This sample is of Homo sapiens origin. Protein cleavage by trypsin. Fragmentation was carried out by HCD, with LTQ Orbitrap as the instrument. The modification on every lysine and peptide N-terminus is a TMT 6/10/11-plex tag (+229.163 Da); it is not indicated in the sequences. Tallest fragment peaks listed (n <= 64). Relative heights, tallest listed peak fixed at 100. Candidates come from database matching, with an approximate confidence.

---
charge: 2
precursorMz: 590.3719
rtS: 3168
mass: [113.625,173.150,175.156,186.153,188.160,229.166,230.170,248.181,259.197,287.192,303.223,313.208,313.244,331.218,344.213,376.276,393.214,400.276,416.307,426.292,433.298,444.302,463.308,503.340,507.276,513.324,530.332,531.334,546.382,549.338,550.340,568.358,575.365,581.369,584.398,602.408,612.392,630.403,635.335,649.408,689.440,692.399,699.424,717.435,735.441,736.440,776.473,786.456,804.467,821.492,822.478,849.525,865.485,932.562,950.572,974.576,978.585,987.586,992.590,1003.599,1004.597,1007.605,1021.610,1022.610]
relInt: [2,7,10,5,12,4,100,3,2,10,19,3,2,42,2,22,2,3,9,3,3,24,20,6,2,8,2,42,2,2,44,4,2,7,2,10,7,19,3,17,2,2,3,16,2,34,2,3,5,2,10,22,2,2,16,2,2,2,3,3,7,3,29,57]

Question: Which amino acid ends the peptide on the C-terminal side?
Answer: Lysine, i.e. K.

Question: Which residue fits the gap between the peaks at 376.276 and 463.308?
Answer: The two peaks differ by 87.032; this matches serine (S), residue mass 87.032.

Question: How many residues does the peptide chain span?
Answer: A total of 7 residues.

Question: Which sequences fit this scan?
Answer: TLSVSSK
Confidence in the match: almost certain, 99%

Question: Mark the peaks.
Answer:
intact tag	230.170
a1	303.223
b1	331.218
y1	376.276
a2	416.307
b2-H2O	426.292
b2	444.302
y2	463.308
a3	503.340
b3-H2O	513.324
b3	531.334
y3	550.340
prec-H2O++	581.369
a4	602.408
b4-H2O	612.392
b4	630.403
y4	649.408
a5	689.440
b5-H2O	699.424
b5	717.435
y5	736.440
a6	776.473
b6-H2O	786.456
b6	804.467
y6	849.525

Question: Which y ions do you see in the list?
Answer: y1, y2, y3, y4, y5 and y6.